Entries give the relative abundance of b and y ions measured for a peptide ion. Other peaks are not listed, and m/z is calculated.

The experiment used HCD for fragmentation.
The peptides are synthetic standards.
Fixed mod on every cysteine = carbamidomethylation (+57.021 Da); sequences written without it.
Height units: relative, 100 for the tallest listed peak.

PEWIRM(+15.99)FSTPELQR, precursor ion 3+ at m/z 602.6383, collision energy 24
175.119	3	y1
227.103	36	b2
321.682	41	y5^2
341.687	3	b5^2
372.206	6	y6^2
413.182	7	b3
415.205	4	b6^2
416.262	6	y3
488.739	11	b7^2
526.266	2	b4
532.255	18	b8^2
545.304	5	y4
582.779	24	b9^2
640.824	12	y10^2
642.357	77	y5
695.827	3	b11^2
697.366	16	y11^2
743.405	17	y6
790.406	100	y12^2
830.437	8	y7
854.927	39	y13^2
976.471	2	b7
977.505	3	y8
1063.503	3	b8
1164.551	11	b9

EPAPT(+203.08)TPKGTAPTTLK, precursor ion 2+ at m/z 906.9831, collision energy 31
147.113	19	y1
227.103	5	b2
260.197	16	y2
298.140	4	b3
361.245	8	y3
557.827	8	y11^2
559.345	35	y5
630.382	5	y6
758.417	18	y13^2
788.451	23	y8
1013.599	100	y10
1114.647	16	y11

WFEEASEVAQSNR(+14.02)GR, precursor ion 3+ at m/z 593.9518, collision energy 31
334.155	5	b2
401.718	2	y7^2
451.252	6	y8^2
463.198	1	b3
515.773	6	y9^2
559.289	21	y10^2
594.808	33	y11^2
659.329	35	y12^2
723.850	100	y13^2
797.384	60	y14^2

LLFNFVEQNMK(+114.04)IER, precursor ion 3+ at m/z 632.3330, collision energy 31
175.119	31	y1
227.175	100	b2
304.162	43	y2
330.195	5	y4^2
395.716	9	y5^2
417.246	50	y3
488.287	9	b4
516.766	9	y7^2
581.288	21	y8^2
630.822	21	y9^2
635.355	11	b5
659.383	58	y4
704.356	57	y10^2
734.424	5	b6
761.378	42	y11^2
790.424	32	y5
834.912	76	y12^2
891.454	15	y13^2
904.467	61	y6
1032.526	53	y7
1161.568	95	y8
1260.636	38	y9
1407.705	8	y10

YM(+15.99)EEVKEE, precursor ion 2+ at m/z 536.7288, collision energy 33
148.060	18	y1
277.103	6	y2
311.106	54	b2
405.198	75	y3
440.149	22	b3
455.197	18	y7^2
463.202	8	b7^2
504.266	42	y4
569.191	20	b4
633.309	25	y5
668.260	11	b5
762.352	100	y6
909.387	46	y7

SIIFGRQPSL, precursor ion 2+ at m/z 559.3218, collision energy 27
132.102	2	y1
201.123	47	b2
219.134	1	y2
314.207	18	b3
316.187	9	y3
329.188	2	y6^2
402.722	8	y7^2
450.259	2	b8^2
459.264	18	y8^2
461.276	1	b4
600.346	3	y5
657.368	59	y6
674.398	3	b6
802.457	11	b7
804.436	100	y7
899.510	1	b8
917.520	57	y8
986.542	2	b9

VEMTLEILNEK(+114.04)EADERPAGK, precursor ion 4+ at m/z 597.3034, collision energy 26
229.118	99	b2
329.188	32	y6^2
360.159	5	b3
524.266	15	y13^3
561.960	11	y14^3
607.810	13	y10^2
642.669	23	y16^3
657.368	13	y6
672.331	13	y11^2
676.352	35	y17^3
703.333	10	b6
720.032	70	y18^3
729.353	78	y12^2
772.395	7	y7
785.895	93	y13^2
816.417	8	b7
842.437	64	y14^2
843.432	26	y8
906.958	100	y15^2
963.500	71	y16^2
972.474	11	y9
1014.024	37	y17^2

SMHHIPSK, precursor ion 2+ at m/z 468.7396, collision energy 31
147.113	30	y1
234.145	26	y2
331.198	100	y3
356.139	27	b3
359.703	79	y6^2
425.224	10	y7^2
444.282	14	y4
493.198	52	b4
581.341	20	y5
606.282	47	b5
718.399	26	y6

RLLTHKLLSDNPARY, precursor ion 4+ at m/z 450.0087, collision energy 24
182.081	2	y1
253.640	87	y4^2
310.661	4	y5^2
311.195	2	b5^2
338.182	5	y2
354.898	1	b9^3
375.243	5	b6^2
383.277	2	b3
393.240	22	b10^3
409.219	32	y3
431.254	23	b11^3
431.785	5	b7^2
484.324	2	b4
488.327	8	b8^2
506.272	100	y4
531.843	19	b9^2
589.356	39	b10^2
620.315	4	y5
621.383	1	b5
646.378	26	b11^2

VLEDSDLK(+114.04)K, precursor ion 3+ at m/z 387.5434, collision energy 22
147.113	40	y1
213.160	91	b2
251.671	6	y3^2
309.184	7	y4^2
352.701	17	y5^2
389.251	87	y2
410.214	17	y6^2
457.229	24	b4
474.735	44	y7^2
502.335	49	y3
531.277	91	y8^2
617.362	30	y4
659.288	16	b6
704.394	48	y5
819.421	100	y6
948.463	24	y7

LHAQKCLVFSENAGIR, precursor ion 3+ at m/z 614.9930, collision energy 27
175.119	6	y1
251.150	48	b2
322.187	9	b3
345.224	7	y3
369.689	9	b6^2
416.262	9	y4
426.231	26	b7^2
447.227	11	y8^2
450.246	11	b4
475.766	35	b8^2
530.305	19	y5
549.300	13	b9^2
578.341	4	b5
592.816	6	b10^2
657.337	4	b11^2
659.347	24	y6
697.366	7	y12^2
738.372	4	b6
746.379	67	y7
761.396	4	y13^2
796.914	46	y14^2
851.456	9	b7
865.444	2	y15^2
893.448	100	y8
950.524	11	b8
992.516	19	y9
1105.600	4	y10
1265.631	4	y11

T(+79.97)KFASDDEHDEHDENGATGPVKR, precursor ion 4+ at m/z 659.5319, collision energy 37
167.117	4	y4^3
175.119	29	y1
186.124	3	y5^3
250.171	15	y4^2
278.682	22	y5^2
303.214	10	y2
329.206	28	y6^2
393.235	4	y8^2
402.282	8	y3
499.335	48	y4
514.778	3	y10^2
556.357	72	y5
640.821	8	y12^2
657.404	100	y6
703.302	6	y19^3
705.342	6	y13^2
726.981	12	y20^3
728.441	15	y7
762.856	11	y14^2
776.004	13	y21^3
785.463	30	y8
831.385	8	y15^2
899.506	22	y9
953.420	6	y17^2
1010.933	6	y18^2
1028.548	10	y10
1054.449	17	y19^2
1089.968	7	y20^2
1143.575	11	y11

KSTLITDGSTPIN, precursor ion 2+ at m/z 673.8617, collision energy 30
133.061	35	y1
216.134	2	b2
246.145	8	y2
343.198	100	y3
430.266	6	b4
444.245	5	y4
543.350	15	b5
551.293	2	b11^2
644.398	4	b6
703.326	1	y7
759.425	7	b7
804.373	3	y8
816.446	4	b8
903.478	5	b9
1004.526	43	b10
1214.663	10	b12

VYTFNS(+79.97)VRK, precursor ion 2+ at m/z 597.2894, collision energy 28
147.113	17	y1
263.139	86	b2
303.214	7	y2
364.187	43	b3
402.282	17	y3
466.223	30	y7^2
547.755	33	y8^2
569.281	15	y4
683.324	9	y5
830.392	23	y6
931.440	100	y7